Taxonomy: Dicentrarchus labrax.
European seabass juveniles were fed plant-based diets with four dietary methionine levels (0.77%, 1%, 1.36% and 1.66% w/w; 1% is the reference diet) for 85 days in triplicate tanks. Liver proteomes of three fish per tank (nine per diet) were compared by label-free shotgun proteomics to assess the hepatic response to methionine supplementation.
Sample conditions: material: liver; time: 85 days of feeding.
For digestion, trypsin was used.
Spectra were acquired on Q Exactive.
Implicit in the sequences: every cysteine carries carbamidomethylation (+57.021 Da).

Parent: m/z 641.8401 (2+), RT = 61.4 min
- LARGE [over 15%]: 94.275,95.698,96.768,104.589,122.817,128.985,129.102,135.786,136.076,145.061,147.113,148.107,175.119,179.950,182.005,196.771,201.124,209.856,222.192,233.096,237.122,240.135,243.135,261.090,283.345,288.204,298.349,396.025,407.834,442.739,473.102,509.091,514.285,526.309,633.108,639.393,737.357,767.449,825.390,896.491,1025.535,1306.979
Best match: GSLEEQLTHIR (99%)
PTMs: none | Monoisotopic mass: 1281.6677 Da | Precursor mass error: -1.6 ppm | Matched intensity: 36% | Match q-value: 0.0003 | Measured neutral mass: 1281.666 Da | Order not shown by the fragments: G1-S2, T8-H9
Marked peaks:
mz,ion
145.06,b2
175.12,y1
240.14,b3-H2O
288.20,y2
526.31,y4
639.39,y5
767.45,y6
896.49,y7
1025.54,y8